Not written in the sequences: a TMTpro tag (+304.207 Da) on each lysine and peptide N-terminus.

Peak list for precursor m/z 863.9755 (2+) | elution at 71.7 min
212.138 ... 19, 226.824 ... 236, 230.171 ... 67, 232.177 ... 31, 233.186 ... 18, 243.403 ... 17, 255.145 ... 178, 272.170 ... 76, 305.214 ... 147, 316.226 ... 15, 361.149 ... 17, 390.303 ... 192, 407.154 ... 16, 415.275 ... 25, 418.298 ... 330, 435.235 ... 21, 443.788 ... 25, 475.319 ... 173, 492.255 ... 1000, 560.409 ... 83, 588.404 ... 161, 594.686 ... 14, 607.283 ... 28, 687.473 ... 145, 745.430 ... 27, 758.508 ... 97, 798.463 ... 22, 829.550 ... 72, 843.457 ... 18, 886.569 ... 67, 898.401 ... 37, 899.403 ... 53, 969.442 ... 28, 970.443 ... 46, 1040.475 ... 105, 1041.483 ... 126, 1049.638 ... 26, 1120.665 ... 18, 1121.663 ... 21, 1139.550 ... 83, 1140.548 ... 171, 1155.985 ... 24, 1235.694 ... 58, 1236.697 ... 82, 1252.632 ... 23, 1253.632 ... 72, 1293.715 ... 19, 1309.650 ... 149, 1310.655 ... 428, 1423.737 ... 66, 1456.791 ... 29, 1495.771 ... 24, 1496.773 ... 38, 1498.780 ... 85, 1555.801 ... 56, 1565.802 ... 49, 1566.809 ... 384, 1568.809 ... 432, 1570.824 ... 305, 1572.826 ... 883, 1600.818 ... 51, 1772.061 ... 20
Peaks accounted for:
ion	m/z
y2 +PR	272.170
y3 +Y	435.235
y4 +G	492.255
y5 +D	607.283
y8 +GYA	898.401
y9 +A	969.442
y10 +A	1040.475
y11 +V	1139.550
y12 +I	1252.632
y13 +G	1309.650
b1 +I	418.298
b2 +G	475.319
b3 +I	588.404
b4 +V	687.473
b5 +A	758.508
b6 +A	829.550
b7 +G	886.569
b8 +Y	1049.638
b9 +A	1120.665
b10 +D	1235.694
y2-NH3	255.145
a1	390.303
a3	560.409
int(GYAD)	407.154
cleaved tag	305.214
y10 iso1	1041.483
b9 iso1	1121.663
b10 iso1	1236.697
Possible sequences:
* IGIVAAGYADGYPR (confidence 99%)
Modified residues: only the fixed ones | Elemental formula: C73[13C]7H124N18[15N]2O22 | Calculated mass: 1725.9375 Da | Precursor mass error: -0.6 ppm | Cleavages seen: 12 of 13 | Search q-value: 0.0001 | Neutral mass: 1725.936 Da | Order taken from the database: P13-R14

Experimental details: Enzyme used for proteolysis: trypsin. The data come from Orbitrap Fusion Lumos.